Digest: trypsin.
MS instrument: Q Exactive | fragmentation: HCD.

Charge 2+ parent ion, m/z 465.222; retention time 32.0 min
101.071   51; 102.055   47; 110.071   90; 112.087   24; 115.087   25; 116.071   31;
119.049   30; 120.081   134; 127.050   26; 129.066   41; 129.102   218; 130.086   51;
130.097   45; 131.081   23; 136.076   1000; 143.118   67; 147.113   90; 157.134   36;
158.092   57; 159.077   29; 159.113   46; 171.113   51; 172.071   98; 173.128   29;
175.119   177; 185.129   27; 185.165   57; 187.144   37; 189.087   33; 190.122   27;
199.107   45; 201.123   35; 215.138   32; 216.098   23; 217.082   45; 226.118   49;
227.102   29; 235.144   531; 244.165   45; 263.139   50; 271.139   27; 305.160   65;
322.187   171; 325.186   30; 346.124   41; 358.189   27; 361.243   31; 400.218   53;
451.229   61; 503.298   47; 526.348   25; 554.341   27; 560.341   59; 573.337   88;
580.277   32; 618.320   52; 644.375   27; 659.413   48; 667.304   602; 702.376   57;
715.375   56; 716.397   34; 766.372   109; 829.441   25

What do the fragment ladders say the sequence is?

Given a precursor m/z of 465.222 and a charge of 2+, the neutral mass equals 928.429 Da.

y ladder from the C-terminus, baseline water + proton = 19.018:
y1 175.119: +156.101 = R
y2 322.187: +147.068 = F
y3 451.229: +129.042 = E
y4 580.277: +129.048 = E
y5 667.304: +87.027 = S
y6 766.372: +99.068 = V
Delta mass, final y ion to intact peptide (MH+): 163.06 = Y

The peptide matched here is YVSEEFR; its mass is calculated as 928.429 Da.

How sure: almost certain
Ion assignments:
imm. E: 102.055
imm. R-NH3: 112.087
imm. F: 120.081
imm. Y: 136.076
y1-NH3: 158.092
y1: 175.119
internal SE-CO: 189.087
internal SE: 217.082
a2: 235.144
b2: 263.139
y2-NH3: 305.160
y2: 322.187
internal SEE: 346.124
y3: 451.229
y4: 580.277
y5: 667.304
y6: 766.372